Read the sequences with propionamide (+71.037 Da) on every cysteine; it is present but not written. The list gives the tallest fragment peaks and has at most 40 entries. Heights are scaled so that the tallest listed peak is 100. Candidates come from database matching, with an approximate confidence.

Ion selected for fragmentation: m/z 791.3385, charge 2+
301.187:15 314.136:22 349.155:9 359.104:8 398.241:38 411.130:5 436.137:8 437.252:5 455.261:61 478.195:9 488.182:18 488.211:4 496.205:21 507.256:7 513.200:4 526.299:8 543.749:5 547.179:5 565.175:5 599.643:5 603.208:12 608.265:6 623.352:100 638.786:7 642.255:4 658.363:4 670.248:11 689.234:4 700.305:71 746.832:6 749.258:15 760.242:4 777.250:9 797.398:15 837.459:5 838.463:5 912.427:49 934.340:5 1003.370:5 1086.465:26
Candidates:
- EAPSECN[Ammonia-loss]CPAGPPGK (confidence 0.40)
- anything else (confidence 0.60)
Neutral mass: 1580.662 Da
Peak assignments: y3+ (301.187), internal-PSE (314.136), y4+ (398.241), y5+ (455.261), internal-PSEC (488.182), b5-H2O+ (496.205), y6+ (526.299), y7+ (623.352), b6-H2O+ (670.248), y8+ (797.398)

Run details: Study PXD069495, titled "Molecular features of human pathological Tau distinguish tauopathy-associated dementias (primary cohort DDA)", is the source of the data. Origin (species): Homo sapiens. The sample: material: cerebral cortex; clinical group: Alzheimer disease; extract: sarkosyl-insoluble fraction. The protein sample was treated with trypsin for digestion. For these measurements the instrument was timsTOF Pro.